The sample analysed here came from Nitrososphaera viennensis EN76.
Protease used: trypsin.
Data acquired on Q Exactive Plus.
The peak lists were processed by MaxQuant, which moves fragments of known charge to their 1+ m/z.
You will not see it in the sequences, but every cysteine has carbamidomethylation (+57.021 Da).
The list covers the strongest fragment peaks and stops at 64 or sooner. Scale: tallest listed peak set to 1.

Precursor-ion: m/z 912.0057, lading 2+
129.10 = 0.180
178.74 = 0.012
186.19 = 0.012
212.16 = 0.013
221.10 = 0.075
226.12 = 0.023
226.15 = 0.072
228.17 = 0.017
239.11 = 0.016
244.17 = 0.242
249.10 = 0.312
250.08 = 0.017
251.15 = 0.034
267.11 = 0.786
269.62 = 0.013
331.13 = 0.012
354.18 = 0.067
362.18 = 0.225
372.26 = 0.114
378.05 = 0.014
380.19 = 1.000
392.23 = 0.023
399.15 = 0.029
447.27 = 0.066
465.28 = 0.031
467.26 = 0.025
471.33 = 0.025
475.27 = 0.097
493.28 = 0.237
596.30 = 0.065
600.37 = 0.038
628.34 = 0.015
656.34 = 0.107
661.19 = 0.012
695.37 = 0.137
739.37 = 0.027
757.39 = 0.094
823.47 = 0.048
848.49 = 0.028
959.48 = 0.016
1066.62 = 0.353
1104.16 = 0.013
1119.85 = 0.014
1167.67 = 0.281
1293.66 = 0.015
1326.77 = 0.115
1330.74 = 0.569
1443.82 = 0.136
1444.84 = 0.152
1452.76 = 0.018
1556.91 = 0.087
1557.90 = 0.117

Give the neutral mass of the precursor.
1821.997 Da. Working: subtract the proton mass 1.00728 from the m/z, then multiply by 2.

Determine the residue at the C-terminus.
Residue: lysine (K).

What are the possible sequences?
1) EHLIYTPQQLEVKPK (prob. 99%)

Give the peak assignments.
380.19 b3 | 267.11 b2 | 1330.74 y11 | 1066.62 y9 | 249.10 b2-H2O | 1167.67 y10 | 244.17 y2 | 493.28 b4 | 362.18 b3-H2O | 129.10 y1-H2O | 695.37 int PQQLEV | 1443.82 y12 | 372.26 y3 | 656.34 b5 | 475.27 b4-H2O | 757.39 b6 | 1556.91 y13 | 226.15 y2-H2O | 354.18 int PQQ | 596.30 int PQQLE | 600.37 y5 | 251.15 int HL | 465.28 a4 | 739.37 b6-H2O | 471.33 y4 | 467.26 int PQQL | 226.12 int PQ | 228.17 int VK | 239.11 a2 | 628.34 a5

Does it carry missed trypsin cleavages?
Zero missed sites.

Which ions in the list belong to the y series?
y2, y3, y4, y5, y9, y10, y11, y12 and y13.

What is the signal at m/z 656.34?
m/z 656.34 is assigned as b5, that is, the first 5 residues (EHLIY), charge 1+.